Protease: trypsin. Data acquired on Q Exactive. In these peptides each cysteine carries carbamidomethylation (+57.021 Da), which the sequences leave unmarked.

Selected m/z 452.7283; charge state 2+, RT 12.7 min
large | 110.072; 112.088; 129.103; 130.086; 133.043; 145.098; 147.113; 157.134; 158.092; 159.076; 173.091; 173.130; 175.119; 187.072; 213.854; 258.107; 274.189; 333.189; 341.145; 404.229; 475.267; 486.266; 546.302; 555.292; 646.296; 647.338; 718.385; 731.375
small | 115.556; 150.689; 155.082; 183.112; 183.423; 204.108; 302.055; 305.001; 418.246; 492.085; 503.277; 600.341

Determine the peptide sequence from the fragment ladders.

Converting the precursor at m/z 452.7283 (2+) to neutral mass gives 903.442 Da.

Series: y; read from: C-terminus; start: water plus a proton (19.018):
y1 175.119: +156.101 = R
y3 333.189: +158.070 = tentatively A + S, or G + T, order unknown
y4 404.229: +71.040 = A
y5 475.267: +71.038 = A
y6 546.302: +71.035 = A
y7 647.338: +101.036 = T
y8 718.385: +71.047 = A
MH+ exceeds the last y ion by 186.06, corresponding to tentatively W, or A + D, or E + G, order unknown

b ladder (N-terminus first), start = proton (1.007):
b? 187.072: +186.065 = tentatively W, or A + D, or E + G, order unknown
b? 258.107: +71.035 = A

Together the steps give [gap 186.065]ATAAA[gap 158.070]R, with each open stretch written as its mass.

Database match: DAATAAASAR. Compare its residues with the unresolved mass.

The gap of 186.065 is DA, calculated 186.064.
The gap of 158.070 is SA, calculated 158.069.
The peptide's calculated mass is 903.441 Da.

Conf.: high
Ions assigned: {"112.088": "imm. R-NH3", "145.098": "int(AT-CO)", "155.082": "int(AT-H2O)", "158.092": "y1-NH3", "159.076": "a2", "173.091": "int(AT)", "175.119": "y1", "187.072": "b2", "258.107": "b3", "333.189": "y3", "341.145": "b4-H2O", "404.229": "y4", "475.267": "y5", "546.302": "y6", "647.338": "y7", "718.385": "y8"}